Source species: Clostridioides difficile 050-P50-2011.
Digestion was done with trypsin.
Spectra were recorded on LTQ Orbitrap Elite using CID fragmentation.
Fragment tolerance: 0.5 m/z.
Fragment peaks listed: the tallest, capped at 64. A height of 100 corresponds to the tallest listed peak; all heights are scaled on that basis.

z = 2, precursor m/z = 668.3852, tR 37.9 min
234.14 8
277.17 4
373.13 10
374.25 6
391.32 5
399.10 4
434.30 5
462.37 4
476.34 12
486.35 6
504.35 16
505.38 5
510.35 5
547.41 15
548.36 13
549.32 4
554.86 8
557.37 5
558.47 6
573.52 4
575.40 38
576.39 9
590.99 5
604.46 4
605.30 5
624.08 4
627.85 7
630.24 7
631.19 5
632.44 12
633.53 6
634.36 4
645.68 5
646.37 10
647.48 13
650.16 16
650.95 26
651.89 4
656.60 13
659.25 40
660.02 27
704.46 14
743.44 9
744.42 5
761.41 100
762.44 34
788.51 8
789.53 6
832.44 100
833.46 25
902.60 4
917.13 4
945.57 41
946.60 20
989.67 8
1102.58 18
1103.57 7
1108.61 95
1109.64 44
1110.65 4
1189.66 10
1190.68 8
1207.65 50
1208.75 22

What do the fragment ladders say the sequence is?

The neutral mass calculated from the precursor m/z 668.3852 and charge 2+ is 1334.756 Da.

The y ions, taken from the C-terminus, build up from water plus a proton (19.018):
y2 234.14: +215.12 = possibly K/Q + S, or N + T (order not shown)
y4 434.30: +200.16 = possibly A + E, or C + P, or L/I + S, or T + V (order not shown)
y5 548.36: +114.06 = N
y6 647.48: +99.12 = V
y7 704.46: +56.98 = G
y8 761.41: +56.95 = G
y9 832.44: +71.03 = A
y10 945.57: +113.13 = L/I
y11 1108.61: +163.04 = Y
y12 1207.65: +99.04 = V
Step from the final y ion to the whole peptide (MH+): 128.11 = K/Q

b ions read from the N-terminal end; the starting point is a proton (1.007):
b? 391.32: +390.31 = a gap, not read here
b? 504.35: +113.03 = L/I
b? 575.40: +71.05 = A
b? 632.44: +57.04 = G
b? 788.51: +156.07 = possibly R, or G + V (order not shown)
b? 902.60: +114.09 = N
b? 989.67: +87.07 = S
b? 1102.58: +112.91 = L/I
b? 1189.66: +87.08 = S
How far from the last b ion to MH+ minus water? 128.09 = K/Q

The peptide that matches is KVYLAGGVNSISK, with a calculated mass of 1334.756 Da. The masses do not tell L from I or K from Q, so that choice is not read from the ladders.

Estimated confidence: 99%
Explained peaks: y2 234.14, b3-H2O 373.13, b3 391.32, y4 434.30, a4 476.34, b4-H2O 486.35, b4 504.35, b4 isotope 505.38, a5 547.41, y5 548.36, y5 isotope 549.32, y11++ 554.86, b5-H2O 557.37, b5-NH3 558.47, b5 575.40, b5 isotope 576.39, b6 632.44, b6 isotope 633.53, y6 647.48, parent-H2O++ 659.25, y7 704.46, y8-H2O 743.44, y8 761.41, y8 isotope 762.44, b8 788.51, y9 832.44, y9 isotope 833.46, b9 902.60, y10 945.57, y10 isotope 946.60, b10 989.67, b11 1102.58, b11 isotope 1103.57, y11 1108.61, y11 isotope 1109.64, b12 1189.66, y12 1207.65, y12 isotope 1208.75